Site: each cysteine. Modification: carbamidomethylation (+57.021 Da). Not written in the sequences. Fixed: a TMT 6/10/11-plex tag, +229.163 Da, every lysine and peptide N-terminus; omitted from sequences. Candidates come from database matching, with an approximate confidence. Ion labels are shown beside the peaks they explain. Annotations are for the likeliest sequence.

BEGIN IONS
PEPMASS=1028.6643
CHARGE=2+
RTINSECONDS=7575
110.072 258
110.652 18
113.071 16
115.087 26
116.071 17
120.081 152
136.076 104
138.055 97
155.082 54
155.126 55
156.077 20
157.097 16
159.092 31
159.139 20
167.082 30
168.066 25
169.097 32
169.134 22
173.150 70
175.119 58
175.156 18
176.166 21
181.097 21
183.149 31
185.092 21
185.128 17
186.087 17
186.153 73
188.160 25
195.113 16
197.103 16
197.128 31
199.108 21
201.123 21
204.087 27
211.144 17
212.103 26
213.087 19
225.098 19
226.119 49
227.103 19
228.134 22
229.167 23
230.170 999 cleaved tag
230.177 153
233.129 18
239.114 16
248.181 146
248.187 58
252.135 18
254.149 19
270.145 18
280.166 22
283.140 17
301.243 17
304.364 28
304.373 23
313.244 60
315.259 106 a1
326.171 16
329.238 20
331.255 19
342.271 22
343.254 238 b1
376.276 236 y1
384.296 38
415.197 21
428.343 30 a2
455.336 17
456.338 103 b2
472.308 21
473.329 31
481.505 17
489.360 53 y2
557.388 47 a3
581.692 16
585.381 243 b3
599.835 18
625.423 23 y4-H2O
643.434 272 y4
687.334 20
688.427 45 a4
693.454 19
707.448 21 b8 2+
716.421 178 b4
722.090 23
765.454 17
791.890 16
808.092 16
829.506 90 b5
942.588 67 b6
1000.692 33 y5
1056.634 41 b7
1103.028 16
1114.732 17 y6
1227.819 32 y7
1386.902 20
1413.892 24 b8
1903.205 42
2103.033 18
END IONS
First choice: LLEMILNKPGLK (99%)
Modified residues: only the fixed ones
Matched intensity: 51%
Bond coverage: 10 of 11
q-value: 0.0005
From protein: Aldo-keto reductase family 1 member C2 (AKR1C2, P52895)
Location: 172-183
Stretches of unproven order: P9-G10

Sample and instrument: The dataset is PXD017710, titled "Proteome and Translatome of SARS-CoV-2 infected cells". Sample source (organism): Homo sapiens. Sample details: run type: fraction series; material: cells; fraction: 8. Enzymatic digestion was performed using trypsin. Instrument: Q Exactive HF (fragmentation by HCD).